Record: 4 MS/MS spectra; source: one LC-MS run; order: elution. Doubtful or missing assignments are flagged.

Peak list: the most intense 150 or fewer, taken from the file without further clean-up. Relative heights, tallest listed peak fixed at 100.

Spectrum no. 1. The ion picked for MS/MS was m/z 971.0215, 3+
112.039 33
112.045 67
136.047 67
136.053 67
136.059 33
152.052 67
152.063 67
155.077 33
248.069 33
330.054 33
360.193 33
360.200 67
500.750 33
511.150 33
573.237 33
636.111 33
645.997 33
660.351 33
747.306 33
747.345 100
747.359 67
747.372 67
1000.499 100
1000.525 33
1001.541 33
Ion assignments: y9 = 747.345 | y12 = 1000.499 | y4 = 360.200 | y12++ = 500.750
Top candidate: DGDGDS[Phospho]GDSDM[Oxidation]DHTTQT[Phospho]PGVSGAGDAGGR
Reliability: 15%
Also possible: DGDGDSGDS[Phospho]DM[Oxidation]DHTTQT[Phospho]PGVSGAGDAGGR 10%; DGDGDSGDSDM[Oxidation]DHTT[Phospho]QT[Phospho]PGVSGAGDAGGR 5%; DGDGDSGDSDM[Oxidation]DHT[Phospho]TQT[Phospho]PGVSGAGDAGGR 5%; something unlisted 65%

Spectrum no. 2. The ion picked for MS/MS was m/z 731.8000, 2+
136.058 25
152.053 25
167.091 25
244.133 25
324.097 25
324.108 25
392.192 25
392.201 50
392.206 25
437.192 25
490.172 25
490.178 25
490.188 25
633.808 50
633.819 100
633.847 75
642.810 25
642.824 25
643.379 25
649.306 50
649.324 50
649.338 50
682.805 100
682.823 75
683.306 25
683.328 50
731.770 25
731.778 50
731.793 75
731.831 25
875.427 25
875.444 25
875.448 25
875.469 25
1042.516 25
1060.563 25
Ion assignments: parent-H3PO4++ = 682.805 | parent++ = 731.793 | y5 = 649.324 | b2 = 324.108 | b4-H3PO4 = 490.178 | parent-H3PO4++ isotope = 683.306 | y7 = 875.427
Top candidate: RS[Phospho]PS[Phospho]PEPVYDR
Reliability: 90%
Modifications: phosphorylation on S2 and phosphorylation on S4
Backbone bonds with an ion: 3 of 10
Protein match: Branchpoint-bridging protein (CHLRE_09g386731v5, A0A2K3DCF2)

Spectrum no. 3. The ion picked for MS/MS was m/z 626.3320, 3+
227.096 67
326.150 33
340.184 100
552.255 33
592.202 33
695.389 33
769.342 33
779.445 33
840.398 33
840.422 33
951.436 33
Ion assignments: b3 = 340.184 | b6 = 695.389 | y7 = 769.342 | y8 = 840.398 | y9-NH3 = 951.436
Top candidate: IPELLETIQADM[Oxidation]FAAAK
Reliability: 90%
Modifications: oxidation on M12
Backbone bonds with an ion: 4 of 16
Protein match: proline--tRNA ligase (CHLRE_10g429100v5, A0A2K3D9Q8)

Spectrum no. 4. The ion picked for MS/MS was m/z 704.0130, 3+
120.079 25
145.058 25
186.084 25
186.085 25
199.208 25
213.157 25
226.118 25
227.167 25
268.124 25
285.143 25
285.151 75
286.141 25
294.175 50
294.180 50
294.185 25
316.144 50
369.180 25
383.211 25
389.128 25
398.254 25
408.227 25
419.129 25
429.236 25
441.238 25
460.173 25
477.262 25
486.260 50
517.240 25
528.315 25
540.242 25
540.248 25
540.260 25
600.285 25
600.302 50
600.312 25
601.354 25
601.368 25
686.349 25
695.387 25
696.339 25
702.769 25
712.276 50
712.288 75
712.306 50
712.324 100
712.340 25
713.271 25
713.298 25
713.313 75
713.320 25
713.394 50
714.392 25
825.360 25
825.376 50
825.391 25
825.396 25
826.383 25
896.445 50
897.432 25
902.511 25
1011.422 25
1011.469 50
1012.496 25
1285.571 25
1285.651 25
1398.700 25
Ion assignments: b3 = 285.151 | y6 = 712.288 | y2 = 294.180 | b6 = 600.302 | b7 = 713.394 | y7 = 825.376 | immonium F = 120.079 | b2 = 186.085 | b3-NH3 = 268.124 | LGD internal = 286.141 | GSED internal = 389.128 | y4 = 540.248 | b7-NH3 = 696.339 | b7 isotope = 714.392 | y7 isotope = 826.383 | y9 = 1011.422 | b13 = 1285.651 | b14 = 1398.700
Top candidate: NAVLSDILGSEDALGDMDFK
Reliability: 90%
Modifications: none
Backbone bonds with an ion: 9 of 19

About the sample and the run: Sample: Chlamydomonas reinhardtii. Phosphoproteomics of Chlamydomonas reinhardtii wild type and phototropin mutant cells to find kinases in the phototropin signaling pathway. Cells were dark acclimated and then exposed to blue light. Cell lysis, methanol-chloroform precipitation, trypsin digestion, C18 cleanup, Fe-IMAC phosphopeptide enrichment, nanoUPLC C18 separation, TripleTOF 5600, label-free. Protease used: trypsin. Spectra from TripleTOF 5600.